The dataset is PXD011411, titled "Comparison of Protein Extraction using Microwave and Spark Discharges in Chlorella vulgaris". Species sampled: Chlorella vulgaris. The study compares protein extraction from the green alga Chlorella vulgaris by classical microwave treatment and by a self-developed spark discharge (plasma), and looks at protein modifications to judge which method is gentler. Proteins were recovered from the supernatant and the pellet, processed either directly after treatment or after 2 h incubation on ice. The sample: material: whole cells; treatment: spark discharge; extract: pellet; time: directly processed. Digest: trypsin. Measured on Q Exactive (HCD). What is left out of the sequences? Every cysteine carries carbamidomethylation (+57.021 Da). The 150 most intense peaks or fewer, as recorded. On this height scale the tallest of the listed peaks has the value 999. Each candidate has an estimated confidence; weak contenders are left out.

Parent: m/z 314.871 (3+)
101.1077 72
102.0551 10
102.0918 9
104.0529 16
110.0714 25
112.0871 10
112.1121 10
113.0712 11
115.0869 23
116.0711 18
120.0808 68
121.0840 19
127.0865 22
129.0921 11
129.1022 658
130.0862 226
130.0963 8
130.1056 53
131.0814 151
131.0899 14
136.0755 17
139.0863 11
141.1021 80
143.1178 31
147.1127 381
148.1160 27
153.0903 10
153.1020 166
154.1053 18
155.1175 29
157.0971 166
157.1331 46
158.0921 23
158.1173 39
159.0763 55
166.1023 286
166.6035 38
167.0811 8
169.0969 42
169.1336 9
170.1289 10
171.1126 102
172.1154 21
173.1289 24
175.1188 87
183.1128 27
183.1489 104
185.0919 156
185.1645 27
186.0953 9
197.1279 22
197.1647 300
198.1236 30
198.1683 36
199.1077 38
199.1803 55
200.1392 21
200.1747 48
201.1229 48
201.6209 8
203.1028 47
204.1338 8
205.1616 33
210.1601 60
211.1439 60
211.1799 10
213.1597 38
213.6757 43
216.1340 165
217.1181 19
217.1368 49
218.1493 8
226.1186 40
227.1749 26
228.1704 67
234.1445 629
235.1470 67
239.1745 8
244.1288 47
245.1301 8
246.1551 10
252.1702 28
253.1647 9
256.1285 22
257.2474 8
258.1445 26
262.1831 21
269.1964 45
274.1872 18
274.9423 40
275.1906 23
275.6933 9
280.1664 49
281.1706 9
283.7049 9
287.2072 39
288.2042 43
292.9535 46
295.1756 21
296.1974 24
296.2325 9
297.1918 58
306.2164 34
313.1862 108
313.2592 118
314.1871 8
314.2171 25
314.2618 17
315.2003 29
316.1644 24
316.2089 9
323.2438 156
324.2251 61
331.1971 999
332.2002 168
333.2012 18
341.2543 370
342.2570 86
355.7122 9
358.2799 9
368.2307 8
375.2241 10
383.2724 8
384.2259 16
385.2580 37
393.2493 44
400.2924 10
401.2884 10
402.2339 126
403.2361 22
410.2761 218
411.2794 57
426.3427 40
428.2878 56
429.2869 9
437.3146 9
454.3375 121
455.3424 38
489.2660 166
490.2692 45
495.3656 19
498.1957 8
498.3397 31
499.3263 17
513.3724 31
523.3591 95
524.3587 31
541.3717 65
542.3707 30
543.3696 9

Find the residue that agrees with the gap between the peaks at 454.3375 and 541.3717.
Gap: 87.0342 | Match: serine (S) | Residue mass: 87.0320

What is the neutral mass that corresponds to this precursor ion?
941.591 Da, where the mass equals 3 times (m/z − 1.00728).

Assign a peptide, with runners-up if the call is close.
KVIISAPSK, confident, 99%

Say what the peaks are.
a1 at 101.1077; y1-18 at 129.1022; y1-17 at 130.0862; y1-18 iso1 at 130.1056; SA-28 internal at 131.0814; AP-28 internal at 141.1021; y1 at 147.1127; y1 iso1 at 148.1160; y3-18^2 at 157.0971; SA internal at 159.0763; y3^2 at 166.1023; y3^2 iso1 at 166.6035; PS-18 internal at 167.0811; AP internal at 169.0969; IS-28 internal at 173.1289; IS-18 internal at 183.1128; PS internal at 185.0919; VI-28 internal at 185.1645; PS internal iso1 at 186.0953; II-28 internal at 199.1803; a2 at 200.1747; IS internal at 201.1229; y4^2 at 201.6209; b2-18 at 210.1601; b2-17 at 211.1439; VI internal at 213.1597; y2-18 at 216.1340; y2-17 at 217.1181; y2-18 iso1 at 217.1368; II internal at 227.1749; b2 at 228.1704; y2 at 234.1445; y2 iso1 at 235.1470; SAP internal at 256.1285; b5-18^2 at 262.1831; y3-18 at 313.1862; a3 at 313.2592; y3-18 iso1 at 314.1871; a3 iso1 at 314.2618; b3-18 at 323.2438; b3-17 at 324.2251; y3 at 331.1971; y3 iso1 at 332.2002; y3 iso2 at 333.2012; b3 at 341.2543; b3 iso1 at 342.2570; y4-18 at 384.2259; y4 at 402.2339; y4 iso1 at 403.2361; a4 at 426.3427; b4-17 at 437.3146; b4 at 454.3375; b4 iso1 at 455.3424; y5 at 489.2660; y5 iso1 at 490.2692; a5 at 513.3724; b5-18 at 523.3591; b5-18 iso1 at 524.3587; b5 at 541.3717; b5 iso1 at 542.3707; b5 iso2 at 543.3696